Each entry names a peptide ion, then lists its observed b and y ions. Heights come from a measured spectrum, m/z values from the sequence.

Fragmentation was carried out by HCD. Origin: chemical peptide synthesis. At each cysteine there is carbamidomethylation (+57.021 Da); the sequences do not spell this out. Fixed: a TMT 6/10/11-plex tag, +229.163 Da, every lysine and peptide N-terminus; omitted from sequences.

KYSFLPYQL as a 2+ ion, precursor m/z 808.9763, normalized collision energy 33
(260.160,16.0) <y2>
(423.224,4.0) <y3>
(492.800,31.0) <b4^2>
(520.277,29.0) <y4>
(549.342,100.0) <b5^2>
(587.428,7.0) <b1>
(597.868,16.0) <b6^2>
(633.361,3.0) <y5>
(679.400,32.0) <b7^2>
(743.429,35.0) <b8^2>
(750.491,3.0) <b2>
(837.523,5.0) <b3>
(984.592,23.0) <b4>
(1097.676,46.0) <b5>
(1357.792,6.0) <b7>

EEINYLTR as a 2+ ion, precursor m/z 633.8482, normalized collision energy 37
(175.119,71.0) <y1>
(276.167,11.0) <y2>
(359.213,29.0) <b1>
(389.251,8.0) <y3>
(488.255,48.0) <b2>
(552.314,8.0) <y4>
(601.339,29.0) <b3>
(666.357,11.0) <y5>
(715.382,100.0) <b4>
(779.441,20.0) <y6>
(878.446,61.0) <b5>
(908.484,27.0) <y7>
(991.530,19.0) <b6>
(1092.578,19.0) <b7>

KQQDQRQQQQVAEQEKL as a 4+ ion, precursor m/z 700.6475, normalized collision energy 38
(132.102,3.0) <y1>
(294.218,6.0) <b1^2>
(358.247,4.0) <b2^2>
(373.734,2.0) <y4^2>
(414.915,3.0) <b6^3>
(422.276,5.0) <b3^2>
(457.602,2.0) <b7^3>
(479.790,54.0) <b4^2>
(489.360,38.0) <y2>
(500.288,5.0) <b8^3>
(542.974,19.0) <b9^3>
(543.819,5.0) <b5^2>
(585.660,100.0) <b10^3>
(618.402,31.0) <y3>
(618.683,48.0) <b11^3>
(621.870,3.0) <b6^2>
(642.362,34.0) <b12^3>
(685.376,24.0) <b13^3>
(685.899,2.0) <b7^2>
(715.487,1.0) <b2>
(728.062,6.0) <b14^3>
(746.461,26.0) <y4>
(749.928,6.0) <b8^2>
(771.077,4.0) <b15^3>
(813.957,12.0) <b9^2>
(857.476,7.0) <y12^2>
(875.504,22.0) <y5>
(877.987,21.0) <b10^2>
(921.505,9.0) <y13^2>
(927.521,8.0) <b11^2>
(946.541,25.0) <y6>
(958.572,7.0) <b4>
(963.039,6.0) <b12^2>
(1027.561,7.0) <b13^2>
(1045.609,5.0) <y7>
(1091.590,2.0) <b14^2>
(1156.111,1.0) <b15^2>
(1173.668,1.0) <y8>

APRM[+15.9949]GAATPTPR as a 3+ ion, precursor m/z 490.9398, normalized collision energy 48
(175.119,57.0) <y1>
(235.640,11.0) <y4^2>
(272.172,43.0) <y2>
(277.684,21.0) <b3^2>
(301.207,100.0) <b1>
(357.201,4.0) <y7^2>
(373.219,10.0) <y3>
(398.260,7.0) <b2>
(415.231,2.0) <b6^2>
(450.750,3.0) <b7^2>
(470.272,64.0) <y4>
(501.274,4.0) <b8^2>
(571.320,13.0) <y5>
(642.357,13.0) <y6>
(713.394,8.0) <y7>
(770.416,18.0) <y8>

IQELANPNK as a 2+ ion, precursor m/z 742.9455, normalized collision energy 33
(343.254,53.3) <b1>
(376.276,33.3) <y1>
(471.313,26.7) <b2>
(587.371,100.0) <y3>
(600.355,53.3) <b3>
(701.414,40.0) <y4>
(713.440,40.0) <b4>
(772.451,33.3) <y5>
(784.477,40.0) <b5>
(885.536,20.0) <y6>
(898.520,53.3) <b6>
(1014.578,13.3) <y7>
(1142.637,20.0) <y8>